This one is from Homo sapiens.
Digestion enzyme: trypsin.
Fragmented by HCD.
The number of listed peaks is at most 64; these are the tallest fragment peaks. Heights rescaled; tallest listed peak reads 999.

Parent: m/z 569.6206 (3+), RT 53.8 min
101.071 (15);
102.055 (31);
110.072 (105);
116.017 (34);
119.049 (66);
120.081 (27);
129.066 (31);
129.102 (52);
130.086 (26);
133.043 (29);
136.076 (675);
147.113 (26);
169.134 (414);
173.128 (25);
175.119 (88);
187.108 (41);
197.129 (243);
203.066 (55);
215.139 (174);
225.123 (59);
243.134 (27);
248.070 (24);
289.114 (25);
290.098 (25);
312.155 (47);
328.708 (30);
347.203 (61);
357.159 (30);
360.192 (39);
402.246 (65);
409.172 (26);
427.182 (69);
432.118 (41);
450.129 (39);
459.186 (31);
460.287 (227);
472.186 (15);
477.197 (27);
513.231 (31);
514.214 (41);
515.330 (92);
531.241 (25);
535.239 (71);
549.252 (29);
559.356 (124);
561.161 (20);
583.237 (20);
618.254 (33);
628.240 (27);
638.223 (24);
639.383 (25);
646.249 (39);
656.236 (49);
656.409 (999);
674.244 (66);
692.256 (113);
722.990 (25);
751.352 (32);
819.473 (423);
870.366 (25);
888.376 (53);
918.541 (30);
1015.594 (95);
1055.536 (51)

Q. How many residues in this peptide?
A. Peptide length = 15 residues.

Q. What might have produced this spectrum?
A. EISDSC(+57.02)PVYPVITAR (prob. 0.99)

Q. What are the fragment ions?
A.
a1 102.055
C(cam) immonium 133.043
Y immonium 136.076
internal-PV-CO 169.134
y1 175.119
internal-PV 197.129
internal-SD 203.066
a2 215.139
b2-H2O 225.123
b2 243.134
internal-SC(+57.02) 248.070
internal-SDS 290.098
b3-H2O 312.155
y6(2+) 328.708
y3 347.203
internal-C(+57.02)PV 357.159
internal-PVY 360.192
b4-H2O 427.182
internal-SDSC(+57.02) 450.129
y4 460.287
b5-H2O 514.214
y5 559.356
y6-NH3 639.383
y6 656.409
b6-H2O 674.244
b6 692.256
y7 819.473
b8-H2O 870.366
b8 888.376
y8 918.541
y9 1015.594

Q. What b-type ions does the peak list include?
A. b2, b6 and b8.

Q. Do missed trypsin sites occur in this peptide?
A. Zero missed sites.